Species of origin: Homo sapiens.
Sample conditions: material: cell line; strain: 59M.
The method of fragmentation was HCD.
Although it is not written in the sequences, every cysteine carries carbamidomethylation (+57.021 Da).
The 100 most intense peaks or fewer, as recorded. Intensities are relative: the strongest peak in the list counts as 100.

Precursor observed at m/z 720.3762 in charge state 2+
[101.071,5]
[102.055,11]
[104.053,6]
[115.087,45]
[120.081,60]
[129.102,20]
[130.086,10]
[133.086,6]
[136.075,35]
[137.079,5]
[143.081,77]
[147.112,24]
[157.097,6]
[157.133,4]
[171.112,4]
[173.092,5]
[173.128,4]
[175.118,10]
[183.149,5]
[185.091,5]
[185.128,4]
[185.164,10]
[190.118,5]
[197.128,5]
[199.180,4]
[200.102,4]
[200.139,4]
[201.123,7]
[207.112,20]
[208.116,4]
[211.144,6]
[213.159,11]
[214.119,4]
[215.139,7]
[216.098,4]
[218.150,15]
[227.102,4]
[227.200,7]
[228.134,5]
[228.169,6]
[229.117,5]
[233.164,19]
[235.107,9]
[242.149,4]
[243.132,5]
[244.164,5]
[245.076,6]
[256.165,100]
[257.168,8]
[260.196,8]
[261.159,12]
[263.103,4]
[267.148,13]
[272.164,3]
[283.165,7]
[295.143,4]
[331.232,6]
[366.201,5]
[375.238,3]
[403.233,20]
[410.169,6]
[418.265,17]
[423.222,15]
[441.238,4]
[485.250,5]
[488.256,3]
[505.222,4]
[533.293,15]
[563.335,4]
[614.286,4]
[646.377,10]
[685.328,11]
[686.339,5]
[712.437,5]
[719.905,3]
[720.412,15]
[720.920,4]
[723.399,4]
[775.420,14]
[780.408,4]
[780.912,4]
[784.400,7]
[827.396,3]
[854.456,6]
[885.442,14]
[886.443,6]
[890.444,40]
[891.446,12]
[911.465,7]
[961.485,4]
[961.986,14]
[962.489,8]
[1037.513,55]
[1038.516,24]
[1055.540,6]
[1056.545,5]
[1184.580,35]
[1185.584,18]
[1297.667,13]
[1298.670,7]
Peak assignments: 147.112 -> y(1), 218.150 -> y(2), 331.232 -> y(3), 418.265 -> y(4), 533.293 -> y(5), 646.377 -> y(6), 775.420 -> y(7), 890.444 -> y(8), 1037.513 -> y(9), 1184.580 -> y(10), 1297.667 -> y(11), 143.081 -> b(1), 256.165 -> b(2), 403.233 -> b(3), 129.102 -> y(1)-H2O, 130.086 -> y(1)-NH3, 200.139 -> y(2)-H2O, 201.123 -> y(2)-NH3, 115.087 -> a(1), 228.169 -> a(2), 375.238 -> a(3), 157.133 -> int. IA-CO, 185.128 -> int. IA, 215.139 -> int. EL-CO, 229.117 -> int. LD, 233.164 -> int. LF-CO, 235.107 -> int. FD-CO, 243.132 -> int. EL, 245.076 -> int. DE, 261.159 -> int. LF, 263.103 -> int. FD, 267.148 -> int. FF-CO, 295.143 -> int. FF, 410.169 -> int. FFD, 102.055 -> E immonium, 120.081 -> F immonium, 257.168 -> b(2) isotope, 891.446 -> y(8) isotope, 1038.516 -> y(9) isotope, 1185.584 -> y(10) isotope, 1298.670 -> y(11) isotope
Best candidate: [+43.0058]-VLFFDELDSIAK (confidence 99%)
Modified residues: carbamylation on the N-terminus; Molecular formula: C67H102N14O21; Calculated mass: 1438.7344 Da; Explained intensity: 66%; Bonds covered: 11 of 11; Source protein: Transitional endoplasmic reticulum ATPase (VCP, P55072); Residues: 573-584; Stretches of unproven order: none